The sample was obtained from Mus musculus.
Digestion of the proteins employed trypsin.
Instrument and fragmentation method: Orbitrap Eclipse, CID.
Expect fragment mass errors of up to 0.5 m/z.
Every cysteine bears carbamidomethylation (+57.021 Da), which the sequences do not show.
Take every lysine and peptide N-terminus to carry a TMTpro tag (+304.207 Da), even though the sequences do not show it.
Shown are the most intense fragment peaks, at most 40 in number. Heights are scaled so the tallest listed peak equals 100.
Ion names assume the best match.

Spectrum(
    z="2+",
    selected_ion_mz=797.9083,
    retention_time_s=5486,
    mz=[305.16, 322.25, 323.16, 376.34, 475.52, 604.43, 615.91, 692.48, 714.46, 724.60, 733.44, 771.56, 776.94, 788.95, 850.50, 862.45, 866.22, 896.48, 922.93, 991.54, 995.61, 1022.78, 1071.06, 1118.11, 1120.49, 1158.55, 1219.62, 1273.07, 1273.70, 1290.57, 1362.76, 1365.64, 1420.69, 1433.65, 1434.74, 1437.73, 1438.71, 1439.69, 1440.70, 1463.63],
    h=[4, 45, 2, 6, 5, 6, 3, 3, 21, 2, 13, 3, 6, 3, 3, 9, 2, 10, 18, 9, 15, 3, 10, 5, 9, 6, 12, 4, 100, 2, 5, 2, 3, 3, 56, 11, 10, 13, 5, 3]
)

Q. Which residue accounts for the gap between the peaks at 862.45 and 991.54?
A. For a gap of 129.09, the match is glutamate (E), with residue mass 129.04.

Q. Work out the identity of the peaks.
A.
322.25,y2 +FR
862.45,y6
991.54,y7 +E
1120.49,y8 +E
1219.62,y9 +V
376.34,b1 +A
475.52,b2 +V
604.43,b3 +E
733.44,b4 +E
896.48,b5 +Y
995.61,b6 +V
1158.55,b7 +Y
1273.70,b8 +D
1420.69,b9 +F
305.16,y2-17
788.95,precursor-18(2+)

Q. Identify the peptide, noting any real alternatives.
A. AVEEYVYDFR (99%)